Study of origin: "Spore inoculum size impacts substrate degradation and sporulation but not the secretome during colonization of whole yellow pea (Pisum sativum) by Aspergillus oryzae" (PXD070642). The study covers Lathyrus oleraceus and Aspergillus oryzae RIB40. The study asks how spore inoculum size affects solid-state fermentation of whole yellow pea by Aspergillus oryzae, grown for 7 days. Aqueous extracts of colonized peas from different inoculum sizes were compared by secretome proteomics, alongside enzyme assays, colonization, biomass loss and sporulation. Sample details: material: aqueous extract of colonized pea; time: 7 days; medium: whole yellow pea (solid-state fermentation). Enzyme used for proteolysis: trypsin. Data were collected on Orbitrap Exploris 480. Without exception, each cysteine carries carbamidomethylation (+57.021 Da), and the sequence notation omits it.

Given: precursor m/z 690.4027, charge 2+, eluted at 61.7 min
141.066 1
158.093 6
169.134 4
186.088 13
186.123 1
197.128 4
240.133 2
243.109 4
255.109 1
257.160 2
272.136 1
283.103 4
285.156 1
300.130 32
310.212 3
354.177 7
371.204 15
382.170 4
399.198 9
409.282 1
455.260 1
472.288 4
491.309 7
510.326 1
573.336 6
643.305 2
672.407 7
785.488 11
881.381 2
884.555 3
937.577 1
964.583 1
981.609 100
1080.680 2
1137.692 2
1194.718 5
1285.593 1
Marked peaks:
* 158.093 = a2
* 169.134 = VP-28 internal
* 186.088 = b2
* 197.128 = VP internal
* 243.109 = b3
* 272.136 = a4
* 283.103 = b4-17
* 285.156 = AGGV internal
* 300.130 = b4
* 310.212 = PVL internal
* 371.204 = a5
* 382.170 = b5-17
* 399.198 = b5
* 409.282 = VPVL internal
* 455.260 = y4-17
* 472.288 = y4
* 491.309 = y9(2+)
* 510.326 = PVLVT internal
* 573.336 = y5
* 672.407 = y6
* 785.488 = y7
* 884.555 = y8
* 964.583 = y9-17
* 981.609 = y9
* 1080.680 = y10
* 1137.692 = y11
* 1194.718 = y12
What it could be:
1) NAGGVPVLVTPLSR: 99%
Modified residues: none; Theoretical neutral mass: 1378.7932 Da; Protein's organism: Aspergillus oryzae; Neutral mass: 1378.791 Da